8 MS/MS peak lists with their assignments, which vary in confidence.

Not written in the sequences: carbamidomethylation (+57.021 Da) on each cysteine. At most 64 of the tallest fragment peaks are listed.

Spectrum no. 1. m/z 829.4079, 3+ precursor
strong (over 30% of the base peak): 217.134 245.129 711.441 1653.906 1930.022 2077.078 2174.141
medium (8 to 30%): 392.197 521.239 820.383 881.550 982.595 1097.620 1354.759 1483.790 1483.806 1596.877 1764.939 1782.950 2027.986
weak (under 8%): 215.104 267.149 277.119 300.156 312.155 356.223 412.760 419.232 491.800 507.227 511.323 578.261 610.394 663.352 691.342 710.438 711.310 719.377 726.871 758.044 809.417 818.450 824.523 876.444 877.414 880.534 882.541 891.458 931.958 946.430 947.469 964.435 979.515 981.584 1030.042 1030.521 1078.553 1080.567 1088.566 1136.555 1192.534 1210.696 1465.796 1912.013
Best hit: DVPFFEGLEGSIDTGITVS(+79.97)R(+6.02)EK(+4.03) (confidence 99%)
Formula: C100[13C]6H163[2H]4N26O40P | Theoretical neutral mass: 2485.2023 Da | Cleavages seen: 8 of 21
Explained peaks:
215.104	b2
217.134	internal-PF-CO
245.129	internal-PF
277.119	internal-FE
300.156	internal-EGL
312.155	b3
356.223	y6-H3PO4^2
392.197	internal-PFF
412.760	y7-H3PO4^2
491.800	y9-H3PO4^2
511.323	y4-H3PO4
521.239	internal-PFFE
578.261	internal-PFFEG
610.394	y5-H3PO4
691.342	y5-NH3
711.441	y6-H3PO4
726.871	y13^2
758.044	y20^3
809.417	y6
824.523	y7-H3PO4
876.444	y16^2
881.550	y8-H3PO4
931.958	y17-H2O^2
979.515	y8
982.595	y9-H3PO4
1080.567	y9
1097.620	y10-H3PO4
1136.555	y20^2
1210.696	y11-H3PO4
1354.759	y13-H3PO4
1483.806	y14-H3PO4
1596.877	y15-H3PO4
1653.906	y16-H3PO4
1782.950	y17-H3PO4
1930.022	y18-H3PO4
2027.986	y18
2077.078	y19-H3PO4
2174.141	y20-H3PO4

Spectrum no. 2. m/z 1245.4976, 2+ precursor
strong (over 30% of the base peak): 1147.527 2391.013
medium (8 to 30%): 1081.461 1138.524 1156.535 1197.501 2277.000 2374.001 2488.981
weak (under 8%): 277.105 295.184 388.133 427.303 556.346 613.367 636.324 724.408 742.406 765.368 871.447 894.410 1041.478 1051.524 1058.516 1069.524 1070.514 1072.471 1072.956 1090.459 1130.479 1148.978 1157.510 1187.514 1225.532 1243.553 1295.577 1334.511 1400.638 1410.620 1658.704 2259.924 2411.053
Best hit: R(+6.02)IACEEEFS(+79.97)DS(+79.97)EEEGEGGR(+6.02)K(+4.03) (confidence 90%)
Formula: C80[13C]12H142[2H]4N28O46P2S | Theoretical neutral mass: 2488.9796 Da | Cleavages seen: 9 of 19 | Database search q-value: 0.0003
Explained peaks:
427.303	y4
556.346	y5
613.367	y6
636.324	b5
742.406	y7
765.368	b6
871.447	y8
894.410	b7
1041.478	b8
1069.524	y10-H3PO4
1225.532	b10-H3PO4

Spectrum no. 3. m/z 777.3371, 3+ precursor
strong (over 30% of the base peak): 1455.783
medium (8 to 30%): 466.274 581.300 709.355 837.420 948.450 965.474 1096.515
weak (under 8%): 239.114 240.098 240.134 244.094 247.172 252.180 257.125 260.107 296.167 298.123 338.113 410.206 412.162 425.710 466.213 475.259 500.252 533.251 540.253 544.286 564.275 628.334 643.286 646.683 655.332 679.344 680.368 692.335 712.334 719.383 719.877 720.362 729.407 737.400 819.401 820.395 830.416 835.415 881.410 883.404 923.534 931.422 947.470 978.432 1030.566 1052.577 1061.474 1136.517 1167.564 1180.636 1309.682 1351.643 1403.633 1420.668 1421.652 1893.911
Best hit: VAS(+79.97)PMNK(+4.03)S(+79.97)PSAMQQQDGLDR(+6.02) (confidence 98%)
Formula: C81[13C]6H144[2H]4N28O38P2S2 | Theoretical neutral mass: 2328.9878 Da | Cleavages seen: 10 of 19 | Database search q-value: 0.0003
Explained peaks:
240.134	b3-H3PO4
244.094	internal-QD
247.172	internal-NK(+4.03)
257.125	internal-QQ
260.107	internal-MQ
296.167	y2
338.113	b3
410.206	y7-H2O^2
466.274	y4
540.253	y9-NH3^2
564.275	y5-NH3
581.300	y5
643.286	internal-PSAMQQ
692.335	y6-NH3
709.355	y6
819.401	y7-H2O
820.395	y7-NH3
837.420	y7
947.470	y8-H2O
948.450	y8-NH3
965.474	y8
1096.515	y9
1136.517	b11-H3PO4
1167.564	y10
1351.643	y12
1420.668	y13-H3PO4

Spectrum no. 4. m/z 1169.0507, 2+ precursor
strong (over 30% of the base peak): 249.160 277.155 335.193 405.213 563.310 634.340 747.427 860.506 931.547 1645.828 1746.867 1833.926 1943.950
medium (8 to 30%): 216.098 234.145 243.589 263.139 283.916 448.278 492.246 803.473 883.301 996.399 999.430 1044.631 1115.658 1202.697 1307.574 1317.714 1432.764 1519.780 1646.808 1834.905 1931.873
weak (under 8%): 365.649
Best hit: YIQSTGS(+79.97)SDDSALALLADITSK isolated at M+1 (confidence 85%); YIQST(+79.97)GSSDDSALALLADITSK isolated at M+1 (confidence 10%); YIQSTGSS(+79.97)DDSALALLADITSK isolated at M+1 (confidence 5%)
The site of the modification is ambiguous.
Formula: C96H159N24O41P | Theoretical neutral mass: 2335.0832 Da | Cleavages seen: 17 of 21
Explained peaks for the first candidate:
216.098	internal-QS
234.145	y2
249.160	a2
277.155	b2
335.193	y3
405.213	b3
448.278	y4
492.246	b4
563.310	y5
634.340	y6
747.427	y7
860.506	y8
931.547	y9
1044.631	y10
1115.658	y11
1202.697	y12
1307.574	b13-H3PO4
1317.714	y13
1432.764	y14
1519.780	y15
1645.828	y17-H3PO4
1746.867	y18-H3PO4
1833.926	y19-H3PO4
1931.873	y19

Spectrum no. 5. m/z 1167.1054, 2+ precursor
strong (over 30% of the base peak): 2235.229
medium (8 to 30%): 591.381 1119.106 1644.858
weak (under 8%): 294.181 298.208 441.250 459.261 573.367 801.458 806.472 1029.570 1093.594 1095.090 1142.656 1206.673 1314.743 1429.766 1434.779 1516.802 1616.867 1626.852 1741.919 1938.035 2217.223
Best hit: VS(+79.97)LER(+6.02)LDLDLTADSQPPVFK(+4.03) (confidence 90%)
Formula: C94[13C]6H160[2H]4N25O36P | Theoretical neutral mass: 2332.1961 Da | Cleavages seen: 6 of 19 | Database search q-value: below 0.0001
Explained peaks:
294.181	internal-PPV
298.208	y2
441.250	internal-PPVF
591.381	y5
801.458	b7-H3PO4
806.472	y7
1029.570	b9-H3PO4
1093.594	y10
1142.656	b10-H3PO4
1206.673	y11
1314.743	b12-H3PO4
1429.766	b13-H3PO4
1434.779	y13
1516.802	b14-H3PO4
1644.858	b15-H3PO4
1741.919	b16-H3PO4
1938.035	b18-H3PO4

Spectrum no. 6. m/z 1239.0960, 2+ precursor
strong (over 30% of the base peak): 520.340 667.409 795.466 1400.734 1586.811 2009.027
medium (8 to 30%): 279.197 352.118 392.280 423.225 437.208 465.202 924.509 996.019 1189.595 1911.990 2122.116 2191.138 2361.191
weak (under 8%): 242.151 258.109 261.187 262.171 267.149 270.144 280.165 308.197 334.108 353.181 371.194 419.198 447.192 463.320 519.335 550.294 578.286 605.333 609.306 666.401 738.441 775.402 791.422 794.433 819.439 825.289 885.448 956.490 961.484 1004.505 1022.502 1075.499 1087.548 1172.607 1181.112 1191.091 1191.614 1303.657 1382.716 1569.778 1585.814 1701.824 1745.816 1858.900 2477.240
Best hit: TSS(+79.97)LPPLDWPLPAHFGQCELK(+4.03) (confidence 45%); T(+79.97)SSLPPLDWPLPAHFGQCELK(+4.03) (confidence 40%); TS(+79.97)SLPPLDWPLPAHFGQCELK(+4.03) (confidence 15%)
The site of the modification is ambiguous.
Explained peaks for the first candidate:
258.109	b3-H3PO4
308.197	internal-LPP
371.194	b4-H3PO4
423.225	internal-PPLD
609.306	internal-PPLDW
885.448	y7
956.490	y16^2
996.019	y17-H2O^2
1004.505	y8-H2O
1022.502	y8
1382.716	y12-H2O
1400.734	y12
1569.778	y13-NH3
1586.811	y13
1701.824	y14
1911.990	y16
2009.027	y17
2122.116	y18
2191.138	y19-H3PO4

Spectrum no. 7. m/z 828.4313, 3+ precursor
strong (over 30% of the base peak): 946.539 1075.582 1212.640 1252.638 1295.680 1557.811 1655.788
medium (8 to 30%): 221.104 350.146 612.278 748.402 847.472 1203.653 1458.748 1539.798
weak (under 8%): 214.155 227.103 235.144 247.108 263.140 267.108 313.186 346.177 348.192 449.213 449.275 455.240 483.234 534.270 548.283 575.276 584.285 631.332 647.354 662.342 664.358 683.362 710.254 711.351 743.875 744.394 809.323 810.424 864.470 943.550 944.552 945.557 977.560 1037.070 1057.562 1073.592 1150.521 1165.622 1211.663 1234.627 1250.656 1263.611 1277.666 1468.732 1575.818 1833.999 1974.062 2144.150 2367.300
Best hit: QLAVAS(+79.97)PER(+6.02)EIPEISISQPNSK(+4.03) (confidence 85%)
Formula: C97[13C]6H170[2H]4N29O39P | Theoretical neutral mass: 2482.2714 Da | Cleavages seen: 7 of 21 | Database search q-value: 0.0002
Explained peaks:
214.155	a2
313.186	b3
575.276	b10-H2O^2
584.285	b10^2
664.358	y6
810.424	b14^2
864.470	y8
977.560	y9
1037.070	y19-H3PO4^2
1150.521	b10-NH3
1203.653	y11
1263.611	b11-NH3
1833.999	y16
1974.062	y18-H3PO4
2144.150	y20-H3PO4

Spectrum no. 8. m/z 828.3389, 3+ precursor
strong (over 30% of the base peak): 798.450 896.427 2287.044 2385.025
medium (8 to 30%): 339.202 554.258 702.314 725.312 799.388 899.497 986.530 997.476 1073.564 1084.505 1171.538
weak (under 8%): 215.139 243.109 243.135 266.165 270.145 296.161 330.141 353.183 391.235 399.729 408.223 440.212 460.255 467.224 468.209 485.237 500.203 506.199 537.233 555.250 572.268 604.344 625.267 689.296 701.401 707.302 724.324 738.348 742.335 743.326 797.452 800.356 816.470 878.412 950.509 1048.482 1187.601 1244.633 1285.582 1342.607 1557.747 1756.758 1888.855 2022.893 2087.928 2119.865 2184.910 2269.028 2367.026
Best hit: S(+79.97)ISEK(+4.03)GS(+79.97)EEDEEEK(+4.03)LEDDDK(+4.03) (confidence 65%); SIS(+79.97)EK(+4.03)GS(+79.97)EEDEEEK(+4.03)LEDDDK(+4.03) (confidence 25%)
The site of the modification is ambiguous.
Explained peaks for the first candidate:
266.165	y2
270.145	b3-H3PO4
625.267	y5
738.348	y6
742.335	y12-H2O^2
1756.758	y15-H3PO4
1888.855	y16-H3PO4
2119.865	b18-H3PO4
2184.910	y18-H2O

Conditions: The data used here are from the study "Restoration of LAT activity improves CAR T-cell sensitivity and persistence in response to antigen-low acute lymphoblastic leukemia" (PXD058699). The sample under study is from Homo sapiens. SDS/TCEP lysis, SP3 digestion with Lys-C/trypsin, TiO2 then Fe-NTA phosphopeptide enrichment, high-pH C18 fractionation into 12 concatenated fractions; SILAC (light/medium/heavy) analysed on Q Exactive HF-X. The peptides result from digestion with trypsin. Instrument | Q Exactive HF-X. Note that fragments of known charge are reported as if singly charged.